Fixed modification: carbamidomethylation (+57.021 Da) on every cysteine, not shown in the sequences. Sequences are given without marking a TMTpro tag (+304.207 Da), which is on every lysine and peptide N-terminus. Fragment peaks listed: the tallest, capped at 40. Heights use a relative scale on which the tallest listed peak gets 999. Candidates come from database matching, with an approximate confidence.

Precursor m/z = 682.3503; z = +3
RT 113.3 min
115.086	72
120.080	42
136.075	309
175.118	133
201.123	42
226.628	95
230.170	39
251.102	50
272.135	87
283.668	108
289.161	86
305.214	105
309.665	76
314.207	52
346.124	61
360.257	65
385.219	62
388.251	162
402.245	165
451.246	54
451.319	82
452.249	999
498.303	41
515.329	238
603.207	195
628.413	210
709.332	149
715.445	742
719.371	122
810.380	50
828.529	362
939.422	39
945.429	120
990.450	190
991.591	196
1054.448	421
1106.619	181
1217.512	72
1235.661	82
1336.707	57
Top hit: M[Oxidation]PCTEDYLSLILNR 99%
Modifications: oxidation on M1
Elemental formula: C82[13C]7H146N20[15N]2O28S2
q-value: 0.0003
Protein's organism: Bos taurus
Annotated peaks: 452.249 (b(1)), 715.445 (y(6)), 1054.448 (b(6)), 828.529 (y(7)), 136.075 (imm Y), 515.329 (y(4)), 628.413 (y(5)), 991.591 (y(8)), 603.207 (internal PCTED), 990.450 (b(6)-CH4SO), 1106.619 (y(9)), 402.245 (y(3)), 709.332 (b(3)), 175.118 (y(1)), 305.214 (tag ion), 272.135 (y(2)-NH3), 289.161 (y(2)), 1235.661 (y(10)), 1217.512 (b(7)), 385.219 (y(3)-NH3), 346.124 (internal TED), 1336.707 (y(11)), 314.207 (internal LSL), 810.380 (b(4)), 201.123 (internal LS), 498.303 (y(4)-NH3), 939.422 (b(5))

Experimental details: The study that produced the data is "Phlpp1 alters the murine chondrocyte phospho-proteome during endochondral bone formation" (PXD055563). Sample origin: Mus musculus. Sample conditions: material: chondrocytes; extract: phosphopeptide enriched (Fe-NTA); fraction: 12. Cleaved with trypsin. For these measurements the instrument was Orbitrap Fusion Lumos.